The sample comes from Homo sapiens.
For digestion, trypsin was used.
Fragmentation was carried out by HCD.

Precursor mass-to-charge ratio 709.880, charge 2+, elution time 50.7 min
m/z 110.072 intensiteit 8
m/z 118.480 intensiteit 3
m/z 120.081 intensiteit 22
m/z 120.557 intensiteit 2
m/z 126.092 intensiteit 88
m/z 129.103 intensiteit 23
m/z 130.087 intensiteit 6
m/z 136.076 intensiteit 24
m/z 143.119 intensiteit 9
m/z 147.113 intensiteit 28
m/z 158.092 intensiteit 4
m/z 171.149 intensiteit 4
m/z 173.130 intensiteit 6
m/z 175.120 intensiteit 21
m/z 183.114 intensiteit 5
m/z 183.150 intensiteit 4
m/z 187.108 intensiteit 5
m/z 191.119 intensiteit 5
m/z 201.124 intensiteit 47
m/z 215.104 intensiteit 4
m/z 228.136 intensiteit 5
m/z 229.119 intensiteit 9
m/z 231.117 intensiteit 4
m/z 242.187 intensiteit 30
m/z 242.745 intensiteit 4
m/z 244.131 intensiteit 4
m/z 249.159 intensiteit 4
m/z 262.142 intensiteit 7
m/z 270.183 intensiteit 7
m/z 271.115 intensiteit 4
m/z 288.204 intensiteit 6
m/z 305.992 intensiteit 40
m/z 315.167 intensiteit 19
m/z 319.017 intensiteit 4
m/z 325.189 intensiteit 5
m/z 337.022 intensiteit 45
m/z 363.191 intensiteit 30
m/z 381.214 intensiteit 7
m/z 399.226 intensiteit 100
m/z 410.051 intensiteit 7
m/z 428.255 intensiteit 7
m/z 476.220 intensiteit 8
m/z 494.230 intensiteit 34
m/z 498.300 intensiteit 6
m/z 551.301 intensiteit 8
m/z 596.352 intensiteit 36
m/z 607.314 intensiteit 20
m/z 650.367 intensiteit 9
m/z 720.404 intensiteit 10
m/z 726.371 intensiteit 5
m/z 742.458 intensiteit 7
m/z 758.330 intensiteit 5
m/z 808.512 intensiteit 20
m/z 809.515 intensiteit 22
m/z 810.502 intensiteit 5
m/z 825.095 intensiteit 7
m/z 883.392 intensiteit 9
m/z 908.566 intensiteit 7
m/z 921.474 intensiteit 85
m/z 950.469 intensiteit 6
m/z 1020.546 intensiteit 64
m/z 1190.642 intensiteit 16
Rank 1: DLK[+42.0106]VSNLLMTDK
Est. probability: 80%
Other candidates: [+42.0106]-DLKVSNLLMTDK (prob. 20%)
Same sequence; the site is what is uncertain.
Neutral mass: 1417.745 Da
Annotation for the leading candidate:
- immonium K(ac)-NH3, 126.09
- y_1-H2O, 129.10
- y_1-NH3, 130.09
- immonium K(ac), 143.12
- y_1, 147.11
- internal-VS, 187.11
- a_2, 201.12
- internal-NL, 228.14
- b_2, 229.12
- internal-K[+42.0106]V-CO, 242.19
- y_2-H2O, 244.13
- y_2, 262.14
- internal-K[+42.0106]V, 270.18
- internal-SNL, 315.17
- y_3, 363.19
- b_3-H2O, 381.21
- b_3, 399.23
- internal-SNLL, 428.26
- y_4-H2O, 476.22
- y_4, 494.23
- b_4, 498.30
- y_5, 607.31
- y_6, 720.40
- y_8, 921.47
- y_9, 1020.55
- y_10, 1190.64